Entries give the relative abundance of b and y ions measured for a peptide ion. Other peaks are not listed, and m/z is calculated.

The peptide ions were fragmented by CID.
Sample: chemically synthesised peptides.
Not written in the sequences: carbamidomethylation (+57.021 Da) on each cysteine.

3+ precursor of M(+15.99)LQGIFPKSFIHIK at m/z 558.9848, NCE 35
260.197[3] [y2] 261.127[8] [b2] 372.724[3] [y6^2]
389.185[8] [b3] 436.771[11] [y7^2] 446.207[3] [b4]
466.257[5] [b8^2] 485.298[21] [y8^2] 509.773[3] [b9^2]
510.340[3] [y4] 615.374[6] [y10^2] 643.885[48] [y11^2]
657.408[3] [y5] 706.359[5] [b6] 708.379[100] [b12^2]
744.440[6] [y6] 764.921[16] [b13^2] 872.535[3] [y7]
969.588[3] [y8]

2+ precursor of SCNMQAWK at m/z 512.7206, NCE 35
147.113[3] [y1] 248.070[33] [b2] 333.192[22] [y2]
362.113[8] [b3] 389.189[11] [y6^2] 404.229[30] [y3]
469.205[16] [y7^2] 493.153[10] [b4] 532.288[15] [y4]
621.212[11] [b5] 663.328[25] [y5] 692.249[11] [b6]
777.371[100] [y6] 878.328[29] [b7]

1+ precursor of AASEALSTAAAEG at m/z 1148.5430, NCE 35
543.277[3] [b6] 606.273[3] [y7] 630.309[4] [b7]
719.357[1] [y8] 731.357[6] [b8] 802.394[20] [b9]
873.431[36] [b10] 944.468[53] [b11] 1006.469[1] [y11]
1073.511[100] [b12]

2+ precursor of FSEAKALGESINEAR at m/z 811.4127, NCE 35
235.108[2] [b2] 246.156[5] [y2] 364.150[6] [b3]
375.199[1] [y3] 435.187[14] [b4] 489.242[8] [y4]
530.275[1] [y10^2] 563.282[9] [b5] 594.323[10] [y11^2]
602.326[7] [y5] 629.841[25] [y12^2] 634.320[28] [b6]
689.358[31] [y6] 694.362[7] [y13^2] 737.878[3] [y14^2]
747.404[37] [b7] 804.425[5] [b8] 818.400[8] [y7]
875.422[100] [y8] 933.468[11] [b9] 988.506[70] [y9]
1020.500[2] [b10] 1059.543[96] [y10] 1133.584[4] [b11]
1187.638[12] [y11] 1247.627[2] [b12] 1258.675[4] [y12]
1376.669[7] [b13] 1447.706[3] [b14]

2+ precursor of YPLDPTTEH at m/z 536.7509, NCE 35
156.077[4] [y1] 244.111[2] [y4^2] 261.123[16] [b2]
285.119[2] [y2] 292.637[8] [y5^2] 374.207[10] [b3]
386.167[2] [y3] 406.693[3] [y7^2] 455.219[100] [y8^2]
487.215[3] [y4] 489.234[47] [b4] 584.267[69] [y5]
586.287[1] [b5] 687.335[1] [b6] 699.294[32] [y6]
788.383[2] [b7] 812.378[37] [y7] 909.431[8] [y8]
917.425[13] [b8]

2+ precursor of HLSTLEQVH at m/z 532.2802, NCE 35
156.077[7] [y1] 251.150[53] [b2] 255.145[6] [y2]
338.182[4] [b3] 341.182[2] [b6^2] 383.204[4] [y3]
439.230[3] [b4] 454.745[3] [b8^2] 463.751[2] [y8^2]
512.246[6] [y4] 552.314[4] [b5] 625.330[5] [y5]
681.357[6] [b6] 726.378[11] [y6] 809.415[12] [b7]
813.410[100] [y7] 908.484[45] [b8] 926.494[18] [y8]

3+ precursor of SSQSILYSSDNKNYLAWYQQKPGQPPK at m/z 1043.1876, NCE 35
341.218[19] [y3] 390.162[3] [b4] 503.246[3] [b5]
504.285[2] [y9^2] 526.298[3] [y5] 585.817[5] [y10^2]
616.330[5] [b6] 623.351[26] [y6] 678.857[11] [y11^2]
712.836[1] [b13^2] 714.375[5] [y12^2] 751.446[13] [y7]
770.917[6] [y13^2] 779.393[4] [b7] 794.368[5] [b14^2]
850.910[2] [b15^2] 852.449[3] [y14^2] 866.425[2] [b8]
879.505[8] [y8] 886.429[3] [b16^2] 909.470[6] [y15^2]
953.457[2] [b9] 973.518[9] [y16^2] 979.468[11] [b17^2]
1007.563[15] [y9] 1030.539[19] [y17^2] 1061.000[1] [b18^2]
1068.484[2] [b10] 1088.053[10] [y18^2] 1125.029[2] [b19^2]
1131.569[30] [y19^2] 1170.627[23] [y10] 1175.085[75] [y20^2]
1182.527[1] [b11] 1189.058[4] [b20^2] 1253.106[2] [b21^2]
1256.616[90] [y21^2] 1301.632[2] [b22^2] 1310.622[2] [b12]
1313.158[100] [y22^2] 1356.706[14] [y11] 1369.700[12] [y23^2]
1394.172[26] [b24^2] 1413.216[17] [y24^2] 1424.665[3] [b13]
1427.743[10] [y12] 1442.699[2] [b25^2] 1540.827[2] [y13]
1587.729[4] [b14] 1700.813[5] [b15] 1703.890[1] [y14]
1771.850[9] [b16] 1817.933[1] [y15] 1957.929[7] [b17]